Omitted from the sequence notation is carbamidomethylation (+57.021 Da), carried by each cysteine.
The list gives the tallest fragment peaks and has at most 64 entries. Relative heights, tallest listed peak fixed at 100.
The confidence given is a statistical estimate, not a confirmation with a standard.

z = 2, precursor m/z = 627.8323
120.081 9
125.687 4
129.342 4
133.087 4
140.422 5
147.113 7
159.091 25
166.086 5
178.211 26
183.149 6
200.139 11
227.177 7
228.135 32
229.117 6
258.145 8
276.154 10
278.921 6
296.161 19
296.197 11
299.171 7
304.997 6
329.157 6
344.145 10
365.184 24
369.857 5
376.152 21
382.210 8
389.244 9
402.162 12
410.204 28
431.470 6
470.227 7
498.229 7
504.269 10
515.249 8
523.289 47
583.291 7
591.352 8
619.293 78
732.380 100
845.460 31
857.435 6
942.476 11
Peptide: (pyro)-QALNLIDDLEK
Reliability: 99%
Elemental formula: C55H91N13O20
Calculated mass: 1253.6503 Da
Error: -0.2 ppm
Bonds covered: 8 of 10
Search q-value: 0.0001
Neutral mass: 1253.650 Da
Order not fixed by the main ion series: Q1-L3
Ions assigned:
y1 147.113
int(LN-CO) 200.139
int(LI) 227.177
int(LN) 228.135
int(ID) 229.117
y2-H2O 258.145
y2 276.154
b3 296.161
int(ALN) 299.171
int(IDD) 344.145
a4 382.210
y3 389.244
b4 410.204
y4 504.269
b5 523.289
y5 619.293
y6 732.380
y7 845.460
y8-NH3 942.476

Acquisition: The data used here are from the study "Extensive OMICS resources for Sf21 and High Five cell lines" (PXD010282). The study covers Spodoptera frugiperda and Trichoplusia ni. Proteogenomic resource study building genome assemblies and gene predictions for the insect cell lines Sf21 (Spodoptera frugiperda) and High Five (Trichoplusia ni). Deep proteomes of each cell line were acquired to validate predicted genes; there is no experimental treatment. Recorded for this sample: strain: High Five; material: cells; extract: tryptic peptides, high pH reversed-phase prefractionated; method: MaxQuant Andromeda peak list, HCD FTMS. Peptides were generated by digestion with trypsin. Multiply charged fragments may be listed at their singly charged m/z, since the data were charge-deconvoluted.